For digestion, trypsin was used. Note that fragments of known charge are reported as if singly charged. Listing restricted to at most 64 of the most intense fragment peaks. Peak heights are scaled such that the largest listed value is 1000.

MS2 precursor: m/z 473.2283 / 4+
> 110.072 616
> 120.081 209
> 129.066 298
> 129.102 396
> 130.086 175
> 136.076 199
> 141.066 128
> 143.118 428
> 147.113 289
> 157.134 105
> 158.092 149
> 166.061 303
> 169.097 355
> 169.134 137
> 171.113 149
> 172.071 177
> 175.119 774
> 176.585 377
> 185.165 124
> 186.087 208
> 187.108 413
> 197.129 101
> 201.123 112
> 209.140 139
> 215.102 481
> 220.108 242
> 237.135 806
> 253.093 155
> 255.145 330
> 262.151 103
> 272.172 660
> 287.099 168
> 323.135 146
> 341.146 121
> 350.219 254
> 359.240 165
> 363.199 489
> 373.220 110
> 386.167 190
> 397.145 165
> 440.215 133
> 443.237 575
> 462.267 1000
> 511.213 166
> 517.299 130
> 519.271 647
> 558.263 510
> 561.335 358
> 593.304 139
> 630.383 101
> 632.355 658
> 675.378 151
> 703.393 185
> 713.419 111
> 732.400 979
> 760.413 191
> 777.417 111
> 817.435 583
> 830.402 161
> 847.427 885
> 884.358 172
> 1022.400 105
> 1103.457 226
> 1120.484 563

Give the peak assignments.
110.072 (immonium H); 158.092 (y1-NH3); 175.119 (y1); 209.140 (a2); 237.135 (b2); 255.145 (y2-NH3); 272.172 (y2); 287.099 (internal DGN); 350.219 (b3); 386.167 (internal VDGN); 397.145 (internal GSHD); 443.237 (y4); 558.263 (y5); 593.304 (b5); 1103.457 (b10-NH3); 1120.484 (b10)

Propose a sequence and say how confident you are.
  VHLENMGSHDIVDGNPR - 0.99

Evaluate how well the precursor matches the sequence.
The error is -0.5 ppm, given a calculated m/z of 473.2285.

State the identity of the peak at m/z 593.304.
The identity of the m/z 593.304 peak is b5: the first 5 residues (VHLEN), charge 1+.